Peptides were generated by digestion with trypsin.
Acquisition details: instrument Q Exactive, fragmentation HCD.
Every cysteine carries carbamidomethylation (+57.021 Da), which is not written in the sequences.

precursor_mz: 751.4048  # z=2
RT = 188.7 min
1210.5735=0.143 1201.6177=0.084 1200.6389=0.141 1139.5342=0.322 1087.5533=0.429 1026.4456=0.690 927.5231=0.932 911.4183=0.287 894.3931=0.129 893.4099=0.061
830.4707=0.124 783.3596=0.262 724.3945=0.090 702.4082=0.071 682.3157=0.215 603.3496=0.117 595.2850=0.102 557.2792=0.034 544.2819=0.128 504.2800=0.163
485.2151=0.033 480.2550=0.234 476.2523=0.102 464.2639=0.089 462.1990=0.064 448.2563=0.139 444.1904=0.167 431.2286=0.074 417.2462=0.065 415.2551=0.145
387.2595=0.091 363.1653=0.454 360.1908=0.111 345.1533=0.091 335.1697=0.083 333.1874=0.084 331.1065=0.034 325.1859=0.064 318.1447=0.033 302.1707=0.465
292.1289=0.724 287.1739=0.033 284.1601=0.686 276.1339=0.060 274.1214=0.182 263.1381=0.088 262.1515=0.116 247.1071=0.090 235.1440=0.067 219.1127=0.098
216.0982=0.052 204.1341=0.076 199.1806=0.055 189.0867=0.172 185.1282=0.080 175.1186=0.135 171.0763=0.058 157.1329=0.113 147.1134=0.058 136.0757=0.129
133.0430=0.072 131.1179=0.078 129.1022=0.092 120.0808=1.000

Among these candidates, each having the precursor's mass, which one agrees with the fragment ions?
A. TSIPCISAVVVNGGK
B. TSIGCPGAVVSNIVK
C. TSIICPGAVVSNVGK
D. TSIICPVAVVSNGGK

C fits best.

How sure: high, 99%
Interpreted peaks:
y10	927.5231
b3-18	284.1601
b3	302.1707
y11	1087.5533
b2	189.0867
y5	504.2800
b4	415.2551
y12	1200.6389
y11^2	544.2819
y9	830.4707
y6	603.3496
y1-18	129.1022
a4	387.2595
y10^2	464.2639
y2	204.1341
imm(C(cam))	133.0430
y7	702.4082
y4	417.2462
PGAV internal	325.1859
b2-18	171.0763
y1	147.1134
b5-18	557.2792
Probably mixed in: SGFALDQTSDFASR, charge 2, m/z 751.35; its peaks: y1 175.1186, y2 262.1515, b3 292.1289, y3 333.1874, b4 363.1653, b5 476.2523, y4 480.2550, y5 595.2850, y6 682.3157, y7 783.3596, y8 911.4183, y9 1026.4456, y10 1139.5342, y11 1210.5735